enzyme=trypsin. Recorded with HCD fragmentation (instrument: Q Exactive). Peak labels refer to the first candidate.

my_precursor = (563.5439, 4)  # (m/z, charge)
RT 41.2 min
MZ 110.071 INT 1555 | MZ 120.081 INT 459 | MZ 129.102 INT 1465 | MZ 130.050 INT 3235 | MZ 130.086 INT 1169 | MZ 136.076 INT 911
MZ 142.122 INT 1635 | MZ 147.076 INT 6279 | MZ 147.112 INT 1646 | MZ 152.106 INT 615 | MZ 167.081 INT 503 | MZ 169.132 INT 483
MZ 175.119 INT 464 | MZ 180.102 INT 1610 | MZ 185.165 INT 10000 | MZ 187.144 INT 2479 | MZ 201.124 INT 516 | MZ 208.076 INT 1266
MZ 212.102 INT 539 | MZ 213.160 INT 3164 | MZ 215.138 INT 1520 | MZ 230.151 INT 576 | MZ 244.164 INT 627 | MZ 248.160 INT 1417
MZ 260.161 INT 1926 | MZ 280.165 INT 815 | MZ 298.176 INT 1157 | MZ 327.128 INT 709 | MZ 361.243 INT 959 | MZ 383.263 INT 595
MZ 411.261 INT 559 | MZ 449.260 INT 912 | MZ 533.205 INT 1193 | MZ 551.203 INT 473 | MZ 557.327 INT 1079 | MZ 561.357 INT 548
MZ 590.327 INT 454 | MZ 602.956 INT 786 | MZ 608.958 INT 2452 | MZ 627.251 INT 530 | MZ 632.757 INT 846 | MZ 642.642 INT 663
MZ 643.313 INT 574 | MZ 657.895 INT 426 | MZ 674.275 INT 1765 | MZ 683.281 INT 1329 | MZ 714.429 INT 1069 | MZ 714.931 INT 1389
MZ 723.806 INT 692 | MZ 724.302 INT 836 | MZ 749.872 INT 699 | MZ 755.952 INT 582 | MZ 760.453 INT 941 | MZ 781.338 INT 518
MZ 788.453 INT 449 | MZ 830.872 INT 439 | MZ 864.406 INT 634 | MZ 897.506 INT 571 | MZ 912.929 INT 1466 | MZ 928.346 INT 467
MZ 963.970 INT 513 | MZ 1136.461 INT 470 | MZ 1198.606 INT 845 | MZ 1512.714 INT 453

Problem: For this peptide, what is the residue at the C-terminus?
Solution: Residue: lysine (K).

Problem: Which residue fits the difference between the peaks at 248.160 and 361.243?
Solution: For a gap of 113.083, the match is leucine or isoleucine (L/I), with residue mass 113.084.

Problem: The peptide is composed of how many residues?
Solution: Its length is 19 residues.

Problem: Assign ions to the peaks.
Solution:
a2	185.165
b2	213.160
y15^3	608.958
y1	147.112
imm. H	110.071
y15^2	912.929
y1-H2O	129.102
y2	248.160
y1-NH3	130.086
y3	361.243
y7	760.453
y8^2	449.260
imm. Y	136.076
y10	1198.606
int(PND)	327.128
y12^2	749.872
y16^3	642.642
y14^2	864.406
y2-H2O	230.151
y8	897.506
int(VLTP)	411.261
y5	561.357
int(PNDHY)	627.251

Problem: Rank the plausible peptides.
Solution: LVLTPNDHYWDHAQTVLTK (0.99)

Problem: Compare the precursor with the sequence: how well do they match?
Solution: That is an error of +1.4 ppm, since the calculated m/z is 563.5431.